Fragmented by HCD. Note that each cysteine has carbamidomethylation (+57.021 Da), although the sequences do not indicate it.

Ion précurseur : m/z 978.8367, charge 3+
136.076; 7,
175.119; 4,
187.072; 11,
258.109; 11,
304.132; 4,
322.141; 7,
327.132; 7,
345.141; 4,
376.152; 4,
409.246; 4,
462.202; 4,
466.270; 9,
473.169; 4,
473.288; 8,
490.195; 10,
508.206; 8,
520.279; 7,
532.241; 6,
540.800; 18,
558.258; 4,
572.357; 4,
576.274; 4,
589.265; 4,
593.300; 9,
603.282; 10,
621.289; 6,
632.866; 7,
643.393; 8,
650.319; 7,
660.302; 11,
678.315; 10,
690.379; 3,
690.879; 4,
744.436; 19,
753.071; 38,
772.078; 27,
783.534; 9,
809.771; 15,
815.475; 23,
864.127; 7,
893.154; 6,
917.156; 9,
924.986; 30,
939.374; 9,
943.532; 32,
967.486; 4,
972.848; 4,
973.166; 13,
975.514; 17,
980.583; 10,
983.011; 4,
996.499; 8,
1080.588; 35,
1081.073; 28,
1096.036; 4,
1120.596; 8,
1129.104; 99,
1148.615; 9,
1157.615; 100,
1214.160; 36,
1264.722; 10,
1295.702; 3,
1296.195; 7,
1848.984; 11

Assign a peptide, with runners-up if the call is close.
{"GEASYLGPPLTPEKDDALHQATAVANLR": "99%"}

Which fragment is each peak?
175.119 y1, 473.288 y4, 572.357 y5, 643.393 y6, 744.436 y7, 815.475 y8, 943.532 y9, 1080.588 y10, 540.800 y10(2+), 1264.722 y12, 632.866 y12(2+), 690.379 y13(2+), 1848.984 y17, 924.986 y17(2+), 975.514 y18(2+), 1129.104 y21(2+), 1157.615 y22(2+), 1214.160 y23(2+), 1295.702 y24(2+), 187.072 b2, 258.109 b3, 345.141 b4, 508.206 b5, 621.289 b6, 678.315 b7, 996.499 b19(2+), 1096.036 b21(2+), 1120.596 y21-NH3(2+), 1148.615 y22-H2O(2+), 327.132 b4-H2O, 490.195 b5-H2O, 603.282 b6-H2O, 660.302 b7-H2O, 967.486 b10-H2O, 593.300 a6, 650.319 a7, 972.848 prec-H2O(3+), 973.166 prec-NH3(3+), 304.132 ASY-H2O internal, 322.141 ASY internal, 409.246 PPLT internal, 136.076 imm. Y, 690.879 y13(2+) 13C, 1296.195 y24(2+) 13C